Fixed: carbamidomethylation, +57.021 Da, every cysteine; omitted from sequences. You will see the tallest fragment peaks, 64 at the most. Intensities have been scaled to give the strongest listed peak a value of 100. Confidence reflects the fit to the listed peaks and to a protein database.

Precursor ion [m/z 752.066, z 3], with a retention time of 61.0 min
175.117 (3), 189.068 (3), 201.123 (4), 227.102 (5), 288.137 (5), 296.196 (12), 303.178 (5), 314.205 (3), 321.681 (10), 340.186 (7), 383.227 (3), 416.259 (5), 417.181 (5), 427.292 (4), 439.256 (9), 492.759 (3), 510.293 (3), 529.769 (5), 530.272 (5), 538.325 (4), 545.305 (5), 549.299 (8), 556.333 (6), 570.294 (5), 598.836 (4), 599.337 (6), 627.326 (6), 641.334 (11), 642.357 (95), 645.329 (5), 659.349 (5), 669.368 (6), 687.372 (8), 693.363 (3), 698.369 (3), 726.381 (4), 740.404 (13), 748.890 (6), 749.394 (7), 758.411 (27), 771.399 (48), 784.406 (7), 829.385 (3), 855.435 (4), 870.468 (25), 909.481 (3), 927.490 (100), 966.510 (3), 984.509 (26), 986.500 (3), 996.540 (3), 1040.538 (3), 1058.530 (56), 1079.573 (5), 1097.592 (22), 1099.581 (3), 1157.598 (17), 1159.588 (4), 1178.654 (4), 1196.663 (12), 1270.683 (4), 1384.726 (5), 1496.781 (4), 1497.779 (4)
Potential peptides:
  VTILEMAPEIVMGVEPEIQR (0.99)
Modifications: none
Bonds covered: 17 of 19
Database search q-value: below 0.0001
Protein: Dihydrolipoyl dehydrogenase (pdhD1, A0A0D8FUU0)
Species: Ferrimicrobium acidiphilum
Neutral mass: 2253.176 Da
Identified fragments:
175.117 → y1
303.178 → y2
416.259 → y3
545.305 → y4
642.357 → y5
321.681 → y5++
771.399 → y6
870.468 → y7
927.490 → y8
1058.530 → y9
529.769 → y9++
1157.598 → y10
1270.683 → y11
1496.781 → y13
748.890 → y13++
784.406 → y14++
201.123 → b2
314.205 → b3
427.292 → b4
556.333 → b5
687.372 → b6
758.411 → b7
984.509 → b9
1097.592 → b10
1196.663 → b11
1384.726 → b13
909.481 → y8-H2O
570.294 → y10-H2O++
627.326 → y11-NH3++
296.196 → b3-H2O
538.325 → b5-H2O
669.368 → b6-H2O
740.404 → b7-H2O
1079.573 → b10-H2O
1178.654 → b11-H2O
189.068 → internal-MG
227.102 → internal-PE
288.137 → internal-VMG
340.186 → internal-PEI
417.181 → internal-MGVE
439.256 → internal-PEIV
530.272 → y9++ isotope
749.394 → y13++ isotope
1497.779 → y13 isotope

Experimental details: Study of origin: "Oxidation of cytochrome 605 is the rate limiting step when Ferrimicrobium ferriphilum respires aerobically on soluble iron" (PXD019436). This sample is of Ferrimicrobium acidiphilum DSM 19497 origin. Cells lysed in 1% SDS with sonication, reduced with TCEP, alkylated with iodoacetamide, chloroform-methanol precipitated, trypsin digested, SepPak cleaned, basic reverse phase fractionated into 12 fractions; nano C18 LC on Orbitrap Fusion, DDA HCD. The protease used was trypsin. MS2 spectra: HCD, acquired on Orbitrap Fusion.